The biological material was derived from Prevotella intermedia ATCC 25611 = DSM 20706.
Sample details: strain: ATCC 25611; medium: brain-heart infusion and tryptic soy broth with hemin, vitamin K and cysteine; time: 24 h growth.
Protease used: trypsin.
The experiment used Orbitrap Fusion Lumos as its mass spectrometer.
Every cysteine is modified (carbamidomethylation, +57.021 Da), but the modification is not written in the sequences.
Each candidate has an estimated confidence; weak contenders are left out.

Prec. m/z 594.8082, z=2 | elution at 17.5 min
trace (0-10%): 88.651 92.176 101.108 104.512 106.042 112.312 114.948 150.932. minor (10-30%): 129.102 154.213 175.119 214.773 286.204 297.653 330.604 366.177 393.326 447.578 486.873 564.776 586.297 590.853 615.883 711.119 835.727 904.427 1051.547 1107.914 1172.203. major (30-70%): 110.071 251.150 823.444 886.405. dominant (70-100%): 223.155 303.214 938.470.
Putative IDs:
1) HIDKYNDKR (confident)
Modified residues: none | Calculated mass: 1187.6047 Da | Matched intensity: 65% | Residues the ladder does not order: K4-D7
Fragment assignments:
- 938.470: y7
- 303.214: y2
- 223.155: a2
- 110.071: imm H
- 251.150: b2
- 886.405: b7
- 823.444: y6
- 586.297: precursor-NH3²⁺
- 175.119: y1
- 1051.547: y8
- 366.177: b3
- 101.108: imm K